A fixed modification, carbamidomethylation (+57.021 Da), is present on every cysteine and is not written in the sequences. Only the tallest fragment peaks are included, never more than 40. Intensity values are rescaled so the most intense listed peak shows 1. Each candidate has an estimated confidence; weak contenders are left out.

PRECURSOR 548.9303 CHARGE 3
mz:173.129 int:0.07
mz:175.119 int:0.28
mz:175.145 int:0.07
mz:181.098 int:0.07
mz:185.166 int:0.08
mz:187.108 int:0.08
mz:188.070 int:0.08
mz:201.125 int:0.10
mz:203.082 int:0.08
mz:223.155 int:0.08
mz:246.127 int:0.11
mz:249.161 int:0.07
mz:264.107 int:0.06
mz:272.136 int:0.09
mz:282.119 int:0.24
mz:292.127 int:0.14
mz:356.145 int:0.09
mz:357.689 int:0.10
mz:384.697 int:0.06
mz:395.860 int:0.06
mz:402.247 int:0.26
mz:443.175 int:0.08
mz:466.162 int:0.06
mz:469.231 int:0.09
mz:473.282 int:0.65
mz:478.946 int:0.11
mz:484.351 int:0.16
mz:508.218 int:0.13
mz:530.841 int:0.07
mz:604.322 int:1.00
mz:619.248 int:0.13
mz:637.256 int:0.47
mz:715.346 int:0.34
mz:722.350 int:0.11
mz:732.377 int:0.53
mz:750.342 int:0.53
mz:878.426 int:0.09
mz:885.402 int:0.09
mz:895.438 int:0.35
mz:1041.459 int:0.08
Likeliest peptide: GHSPEEIYQMALNR
Est. probability: 99%
Modified residues: none
Molecular formula: C70H109N21O23S
Calculated monoisotopic mass: 1643.7726 Da
Explained intensity: 78%
Cleavages seen: 9 of 13
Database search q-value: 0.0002
Precursor neutral mass: 1643.769 Da
Ion assignments: 175.119: y_1 | 264.107: b_3-H2O | 272.136: y_2-NH3 | 282.119: b_3 | 292.127: internal YQ | 356.145: internal PEE | 402.247: y_3 | 443.175: internal SPEE | 469.231: internal PEEI | 473.282: y_4 | 508.218: b_5 | 604.322: y_5 | 619.248: b_6-H2O | 637.256: b_6 | 715.346: y_6-NH3 | 722.350: a_7 | 732.377: y_6 | 750.342: b_7 | 878.426: y_7-NH3 | 895.438: y_7 | 1041.459: b_9

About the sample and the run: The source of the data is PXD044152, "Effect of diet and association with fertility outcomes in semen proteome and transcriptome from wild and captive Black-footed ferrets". The sample originates from Mustela nigripes. Protease: trypsin.